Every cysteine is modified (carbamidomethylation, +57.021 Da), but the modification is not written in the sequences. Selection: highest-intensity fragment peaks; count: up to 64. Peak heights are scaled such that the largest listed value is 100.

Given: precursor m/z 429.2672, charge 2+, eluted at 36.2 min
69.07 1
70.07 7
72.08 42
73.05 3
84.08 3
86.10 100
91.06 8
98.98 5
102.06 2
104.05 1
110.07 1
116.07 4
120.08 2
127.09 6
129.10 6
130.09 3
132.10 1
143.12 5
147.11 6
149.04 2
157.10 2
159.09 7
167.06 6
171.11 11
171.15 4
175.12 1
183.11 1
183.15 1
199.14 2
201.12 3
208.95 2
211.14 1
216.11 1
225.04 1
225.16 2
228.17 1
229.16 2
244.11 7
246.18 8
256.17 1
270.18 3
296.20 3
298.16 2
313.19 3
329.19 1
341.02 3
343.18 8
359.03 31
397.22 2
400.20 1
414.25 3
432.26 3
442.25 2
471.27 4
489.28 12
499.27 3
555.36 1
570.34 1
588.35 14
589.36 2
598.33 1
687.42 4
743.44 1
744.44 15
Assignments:
ion	m/z
y1 +K	147.11
y2 +V	246.18
y3 +W	432.26
y4 +G	489.28
y5 +V	588.35
y6 +V	687.42
y7 +G	744.44
b2 +LG	171.11
b3 +V	270.18
y1-H2O	129.10
y1-NH3	130.09
y2-H2O	228.17
y2-NH3	229.16
y3-H2O	414.25
y4-H2O	471.27
a2	143.12
int(GV)	157.10
int(VV-CO)	171.15
int(VV)	199.14
int(GW-CO)	216.11
int(GW)	244.11
int(GVV)	256.17
int(GVVG)	313.19
int(VGW)	343.18
int(VVGW)	442.25
imm V	72.08
imm K-NH3	84.08
imm L/I	86.10
imm W	159.09
Leading candidate: LGVVGWVK [0.50]; or IGVVGWVK [0.50]
The I/L forms fit the peaks equally well.

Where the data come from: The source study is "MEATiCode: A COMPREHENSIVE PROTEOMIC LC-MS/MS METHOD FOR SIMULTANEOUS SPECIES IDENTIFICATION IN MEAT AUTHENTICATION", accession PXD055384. Sample details: extract: ammonium bicarbonate protein extract, tryptic digest. The proteins had been digested by trypsin. Which instrument and fragmentation? Q Exactive and HCD.